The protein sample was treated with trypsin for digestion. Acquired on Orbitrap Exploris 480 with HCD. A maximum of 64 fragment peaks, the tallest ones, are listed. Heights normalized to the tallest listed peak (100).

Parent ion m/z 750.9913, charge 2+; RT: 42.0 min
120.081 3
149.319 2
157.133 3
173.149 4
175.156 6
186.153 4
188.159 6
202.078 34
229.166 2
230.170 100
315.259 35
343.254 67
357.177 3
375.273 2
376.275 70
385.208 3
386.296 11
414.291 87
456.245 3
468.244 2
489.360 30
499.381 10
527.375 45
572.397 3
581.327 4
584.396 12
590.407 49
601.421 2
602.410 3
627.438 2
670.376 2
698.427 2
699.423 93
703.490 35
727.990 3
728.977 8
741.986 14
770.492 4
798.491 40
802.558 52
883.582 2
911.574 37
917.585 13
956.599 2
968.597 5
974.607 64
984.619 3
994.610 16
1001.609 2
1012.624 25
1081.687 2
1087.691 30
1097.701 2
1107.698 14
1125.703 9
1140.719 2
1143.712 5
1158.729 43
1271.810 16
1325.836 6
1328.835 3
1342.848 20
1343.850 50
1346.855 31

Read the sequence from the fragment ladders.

A neutral mass of 1499.968 Da follows from the precursor at m/z 750.9913 with charge 2+.

y ladder, read from the C-terminal end, beginning with water plus a proton (19.018):
y1 376.275: +357.257 = K(+229.16)
y2 489.360: +113.085 = L/I
y3 590.407: +101.047 = T
y4 703.490: +113.083 = L/I
y5 802.558: +99.068 = V
y6 917.585: +115.027 = D
y7 974.607: +57.022 = G
y8 1087.691: +113.084 = L/I
y9 1158.729: +71.038 = A
MH+ exceeds the last y ion by 342.25, corresponding to L/I with the terminal +229.16

Start at 1.007 (a proton) and follow the b series from the N-terminus:
b1 343.254: +342.247 = L/I with the terminal +229.16
b2 414.291: +71.037 = A
b3 527.375: +113.084 = L/I
b4 584.396: +57.021 = G
b5 699.423: +115.027 = D
b6 798.491: +99.068 = V
b7 911.574: +113.083 = L/I
b8 1012.624: +101.050 = T
b9 1125.703: +113.079 = L/I
Final b -> MH+ less water: 357.26 = K(+229.16)

matched_peptide = [TMT6plex]-LAIGDVLTIK[TMT6plex]; calculated_mass = 1499.969 Da. The mass differences alone cannot distinguish L from I.

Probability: 99%
Peak identities: y1 (376.275), y2 (489.360), y3 (590.407), y4 (703.490), y5 (802.558), y6 (917.585), y7 (974.607), y8 (1087.691), y9 (1158.729), b1 (343.254), b2 (414.291), b3 (527.375), b4 (584.396), b5 (699.423), b6 (798.491), b7 (911.574), b8 (1012.624), b9 (1125.703), y3-H2O (572.397), y7-H2O (956.599), y9-H2O (1140.719), b8-H2O (994.610), b9-H2O (1107.698), a1 (315.259), a2 (386.296), a3 (499.381), a6 (770.492), a7 (883.582), precursor-H2O++ (741.986), internal AIGD (357.177), internal IGDV (385.208), tag ion (230.170)